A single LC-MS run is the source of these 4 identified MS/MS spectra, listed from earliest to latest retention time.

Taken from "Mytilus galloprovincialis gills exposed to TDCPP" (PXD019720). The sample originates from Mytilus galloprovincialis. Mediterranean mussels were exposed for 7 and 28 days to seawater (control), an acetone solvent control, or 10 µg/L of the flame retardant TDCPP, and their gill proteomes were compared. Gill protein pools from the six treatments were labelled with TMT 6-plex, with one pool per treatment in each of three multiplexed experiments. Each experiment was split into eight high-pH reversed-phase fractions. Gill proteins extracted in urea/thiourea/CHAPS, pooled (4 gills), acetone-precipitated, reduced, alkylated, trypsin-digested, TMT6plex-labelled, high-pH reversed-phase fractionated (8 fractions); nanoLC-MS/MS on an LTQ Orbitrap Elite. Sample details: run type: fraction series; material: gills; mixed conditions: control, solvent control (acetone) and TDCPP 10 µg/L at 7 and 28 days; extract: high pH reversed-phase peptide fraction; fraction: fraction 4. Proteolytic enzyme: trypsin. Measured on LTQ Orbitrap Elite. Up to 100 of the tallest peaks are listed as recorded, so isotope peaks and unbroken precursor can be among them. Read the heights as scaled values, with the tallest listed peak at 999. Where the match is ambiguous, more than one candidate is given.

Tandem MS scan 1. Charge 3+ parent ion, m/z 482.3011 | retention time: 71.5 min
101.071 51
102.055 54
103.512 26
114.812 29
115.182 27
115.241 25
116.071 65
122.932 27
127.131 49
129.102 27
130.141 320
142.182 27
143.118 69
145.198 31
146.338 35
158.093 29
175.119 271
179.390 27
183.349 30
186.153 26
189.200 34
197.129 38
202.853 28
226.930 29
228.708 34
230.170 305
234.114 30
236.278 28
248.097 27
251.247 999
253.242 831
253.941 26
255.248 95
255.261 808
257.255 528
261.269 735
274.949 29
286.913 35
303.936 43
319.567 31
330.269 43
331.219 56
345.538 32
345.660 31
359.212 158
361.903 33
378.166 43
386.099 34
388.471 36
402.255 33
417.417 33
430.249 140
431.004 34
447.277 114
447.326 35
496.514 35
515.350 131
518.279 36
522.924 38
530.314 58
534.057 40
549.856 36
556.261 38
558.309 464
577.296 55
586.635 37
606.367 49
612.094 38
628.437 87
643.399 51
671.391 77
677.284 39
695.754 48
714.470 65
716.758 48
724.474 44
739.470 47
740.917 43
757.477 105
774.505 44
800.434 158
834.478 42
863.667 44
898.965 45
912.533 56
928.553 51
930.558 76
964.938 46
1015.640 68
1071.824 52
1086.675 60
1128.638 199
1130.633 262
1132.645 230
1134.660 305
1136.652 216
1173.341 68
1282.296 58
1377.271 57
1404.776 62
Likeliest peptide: (tmt)-EAQIELK(tmt)R
How sure: 0.99
Close rivals: none found
Molecular formula: C58[13C]8H115N15[15N]2O18; Cleavages seen: 6 of 7; Taxon: Mytilus galloprovincialis; Neutral mass: 1443.881 Da; Residues whose order the peaks leave open: L6-K7
Assignments: 101.071 = Imm-Q, 102.055 = Imm-E, 127.131 = reporter ion, 130.141 = reporter ion, 158.093 = y1-NH3, 175.119 = y1, 230.170 = tag ion, 331.219 = a1, 359.212 = b1, 402.255 = a2, 430.249 = b2, 515.350 = y2-NH3, 530.314 = a3, 558.309 = b3, 628.437 = y3-NH3, 643.399 = a4, 671.391 = b4, 757.477 = y4-NH3, 774.505 = y4, 800.434 = b5, 1015.640 = y6, 1086.675 = y7

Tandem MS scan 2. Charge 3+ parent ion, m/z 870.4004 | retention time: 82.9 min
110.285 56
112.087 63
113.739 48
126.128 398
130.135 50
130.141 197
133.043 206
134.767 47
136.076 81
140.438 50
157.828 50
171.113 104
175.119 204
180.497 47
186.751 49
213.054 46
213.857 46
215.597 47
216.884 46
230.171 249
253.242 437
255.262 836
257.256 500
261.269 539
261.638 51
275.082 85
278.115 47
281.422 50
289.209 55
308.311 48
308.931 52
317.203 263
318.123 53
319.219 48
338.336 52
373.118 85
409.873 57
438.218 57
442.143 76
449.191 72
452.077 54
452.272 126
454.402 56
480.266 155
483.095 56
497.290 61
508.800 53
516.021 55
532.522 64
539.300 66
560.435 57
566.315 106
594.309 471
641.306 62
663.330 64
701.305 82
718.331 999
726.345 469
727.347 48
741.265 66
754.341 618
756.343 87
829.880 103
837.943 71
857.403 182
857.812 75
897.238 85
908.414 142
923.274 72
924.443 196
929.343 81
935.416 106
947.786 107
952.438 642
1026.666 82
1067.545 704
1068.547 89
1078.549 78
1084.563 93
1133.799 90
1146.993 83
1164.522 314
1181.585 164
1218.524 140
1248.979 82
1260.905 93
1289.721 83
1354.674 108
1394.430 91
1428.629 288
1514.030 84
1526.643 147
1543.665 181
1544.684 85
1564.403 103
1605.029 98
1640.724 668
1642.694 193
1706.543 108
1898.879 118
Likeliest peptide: (tmt)-SYNC(cam)PTPDC(cam)SNPLRPATGGC(cam)R
How sure: 0.99
Close rivals: none found
Molecular formula: C103[13C]4H170N33[15N]O36S3; Cleavages seen: 10 of 20; Neutral mass: 2608.179 Da; Residues whose order the peaks leave open: P5-T6, P7-D8, C9-N11, P12-R14, P15-T17, G18-C20
Assignments: 112.087 = Imm-R-NH3, 126.128 = reporter ion, 130.135 = reporter ion, 130.141 = reporter ion, 133.043 = Imm-C(cam), 136.076 = Imm-Y, 175.119 = y1, 230.171 = tag ion, 275.082 = internal-NC(cam), 278.115 = internal-YN, 289.209 = a1, 317.203 = b1, 318.123 = y2-NH3, 373.118 = internal-PDC(cam), 449.191 = y4, 452.272 = a2, 480.266 = b2, 566.315 = a3, 594.309 = b3, 701.305 = y7-NH3, 718.331 = y7, 726.345 = a4, 727.347 = a4 iso1, 754.341 = b4, 857.403 = y8-NH3, 924.443 = a6, 935.416 = b6-NH3, 952.438 = b6, 1067.545 = y10-NH3, 1068.547 = y10-NH3 iso1, 1084.563 = y10, 1146.993 = y20(2+), 1164.522 = b8, 1181.585 = y11-NH3, 1543.665 = y14-NH3, 1640.724 = y15-NH3

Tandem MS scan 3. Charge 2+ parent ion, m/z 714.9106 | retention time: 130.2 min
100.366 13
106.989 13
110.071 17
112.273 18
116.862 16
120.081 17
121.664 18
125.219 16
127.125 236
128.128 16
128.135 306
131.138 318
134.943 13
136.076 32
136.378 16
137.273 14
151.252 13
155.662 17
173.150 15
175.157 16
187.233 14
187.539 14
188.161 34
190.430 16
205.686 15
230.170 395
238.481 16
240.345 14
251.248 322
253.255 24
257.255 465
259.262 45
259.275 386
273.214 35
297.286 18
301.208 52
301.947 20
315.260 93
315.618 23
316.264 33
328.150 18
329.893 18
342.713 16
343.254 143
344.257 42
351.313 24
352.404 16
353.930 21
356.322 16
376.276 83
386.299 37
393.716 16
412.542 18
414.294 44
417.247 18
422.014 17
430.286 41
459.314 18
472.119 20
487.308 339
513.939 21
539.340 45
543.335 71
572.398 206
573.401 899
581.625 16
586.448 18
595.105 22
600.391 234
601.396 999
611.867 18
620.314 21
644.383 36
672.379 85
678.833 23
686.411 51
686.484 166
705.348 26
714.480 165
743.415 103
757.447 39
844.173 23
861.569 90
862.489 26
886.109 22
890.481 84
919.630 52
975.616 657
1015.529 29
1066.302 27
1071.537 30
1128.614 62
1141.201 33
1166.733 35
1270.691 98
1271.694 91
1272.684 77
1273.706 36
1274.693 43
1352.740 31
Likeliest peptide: (tmt)-ALEEAFYK(tmt)
How sure: 0.90
Close rivals: none found
Molecular formula: C62[13C]8H107N11[15N]2O18; Cleavages seen: 7 of 7; Neutral mass: 1427.807 Da; Residues whose order the peaks leave open: none
Assignments: 120.081 = Imm-F, 127.125 = reporter ion, 128.128 = reporter ion, 128.135 = reporter ion, 131.138 = reporter ion, 136.076 = Imm-Y, 230.170 = tag ion, 273.214 = a1, 301.208 = b1, 376.276 = y1, 386.299 = a2, 414.294 = b2, 539.340 = y2, 543.335 = b3, 644.383 = a4, 672.379 = b4, 686.411 = y3, 743.415 = b5, 757.447 = y4, 862.489 = a6, 890.481 = b6, 1015.529 = y6, 1128.614 = y7

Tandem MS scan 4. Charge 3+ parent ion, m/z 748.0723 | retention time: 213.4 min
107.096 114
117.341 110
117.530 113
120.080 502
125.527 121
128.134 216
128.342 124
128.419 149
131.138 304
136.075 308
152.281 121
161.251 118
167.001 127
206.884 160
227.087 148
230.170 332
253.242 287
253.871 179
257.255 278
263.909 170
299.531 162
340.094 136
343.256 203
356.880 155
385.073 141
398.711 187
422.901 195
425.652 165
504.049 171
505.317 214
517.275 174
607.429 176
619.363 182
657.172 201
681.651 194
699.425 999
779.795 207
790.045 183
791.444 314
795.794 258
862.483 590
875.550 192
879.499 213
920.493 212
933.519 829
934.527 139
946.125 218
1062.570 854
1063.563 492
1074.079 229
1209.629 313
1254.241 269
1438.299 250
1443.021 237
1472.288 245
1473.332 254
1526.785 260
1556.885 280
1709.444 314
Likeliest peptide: (tmt)-LLQDYAEFLETANEK(tmt)
How sure: 0.99
Close rivals: none found
Molecular formula: C96[13C]8H162N20[15N]2O32; Cleavages seen: 10 of 14; Taxon: Mytilus galloprovincialis; Neutral mass: 2241.195 Da; Residues whose order the peaks leave open: L2-D4, T11-A12, E14-K15
Assignments: 120.080 = Imm-F, 128.134 = reporter ion, 131.138 = reporter ion, 136.075 = Imm-Y, 230.170 = tag ion, 343.256 = b1, 505.317 = y2, 619.363 = y3, 699.425 = b4, 791.444 = y5, 862.483 = b5, 920.493 = y6, 933.519 = b6, 934.527 = b6 iso1, 1062.570 = b7, 1209.629 = b8, 1526.785 = y11-NH3